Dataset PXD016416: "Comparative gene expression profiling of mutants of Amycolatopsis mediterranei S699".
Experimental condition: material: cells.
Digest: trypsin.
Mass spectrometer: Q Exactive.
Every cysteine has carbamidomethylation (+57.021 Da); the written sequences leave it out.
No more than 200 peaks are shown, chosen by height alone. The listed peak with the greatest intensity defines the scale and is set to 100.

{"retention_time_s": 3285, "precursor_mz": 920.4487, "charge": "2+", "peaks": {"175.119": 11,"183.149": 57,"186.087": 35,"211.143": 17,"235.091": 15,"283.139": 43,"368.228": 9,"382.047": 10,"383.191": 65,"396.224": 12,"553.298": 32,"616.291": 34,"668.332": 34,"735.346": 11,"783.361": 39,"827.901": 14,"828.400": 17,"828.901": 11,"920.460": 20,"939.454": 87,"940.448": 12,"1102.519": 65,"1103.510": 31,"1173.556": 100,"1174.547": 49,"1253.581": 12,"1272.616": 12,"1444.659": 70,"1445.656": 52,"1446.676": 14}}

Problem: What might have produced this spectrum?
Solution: ANPIGDVAYGVDSTFASR
Conf.: 0.99

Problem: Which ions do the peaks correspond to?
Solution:
y1 175.119
int. PI-CO 183.149
b2 186.087
int. PI 211.143
b3 283.139
a4 368.228
int. PIGD 383.191
b4 396.224
int. PIGDVA 553.298
y6 668.332
y7 783.361
y16++ 827.901
y16++ iso1 828.400
y16++ iso2 828.901
y9 939.454
y10 1102.519
y11 1173.556
y12 1272.616
y14 1444.659
y14 iso1 1445.656

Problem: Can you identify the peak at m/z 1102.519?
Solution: The signal at m/z 1102.519 is annotated y10: the last 10 residues (YGVDSTFASR), charge 1+.

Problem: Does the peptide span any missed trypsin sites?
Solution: No missed sites.

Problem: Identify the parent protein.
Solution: Thiamine ABC transporter periplasmic protein (RAM_41315, A0A9R0P5P1), residues 78 to 95.

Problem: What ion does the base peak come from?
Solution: The m/z 1173.556 peak is y11, meaning the last 11 residues (AYGVDSTFASR), charge 1+.